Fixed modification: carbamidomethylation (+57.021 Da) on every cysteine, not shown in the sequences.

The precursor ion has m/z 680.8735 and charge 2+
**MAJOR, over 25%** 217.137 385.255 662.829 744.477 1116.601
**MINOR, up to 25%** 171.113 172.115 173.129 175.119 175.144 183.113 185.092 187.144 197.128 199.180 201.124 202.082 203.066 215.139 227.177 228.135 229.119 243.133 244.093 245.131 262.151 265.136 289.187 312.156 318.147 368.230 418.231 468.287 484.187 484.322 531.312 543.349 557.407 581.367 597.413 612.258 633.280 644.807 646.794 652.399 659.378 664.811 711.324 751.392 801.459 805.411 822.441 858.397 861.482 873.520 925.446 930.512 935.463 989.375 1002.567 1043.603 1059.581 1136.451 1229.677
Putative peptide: MLGGEEFLVPLR
Certainty: fairly confident
Mods: none
Explained intensity: 51%
Backbone bonds with an ion: 10 of 11
Observed mass: 1359.732 Da
Stretches of unproven order: P10-L11
Peak identities: {"175.119": "y1+", "385.255": "y3+", "484.322": "y4+", "597.413": "y5+", "744.477": "y6+", "873.520": "y7+", "1002.567": "y8+", "1059.581": "y9+", "1116.601": "y10+", "1229.677": "y11+", "245.131": "b2+", "368.230": "y3-NH3+", "217.137": "a2+", "171.113": "int LG", "197.128": "int VP", "228.135": "int LGG", "244.093": "int GGE"}

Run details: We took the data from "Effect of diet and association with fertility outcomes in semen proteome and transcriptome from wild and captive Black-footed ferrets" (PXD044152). The material is from Mustela nigripes. Sample details: material: semen (pooled by diet group); method: C18 nanoLC 60 min, Orbitrap Exploris 480, data-dependent acquisition. The proteins had been digested by trypsin.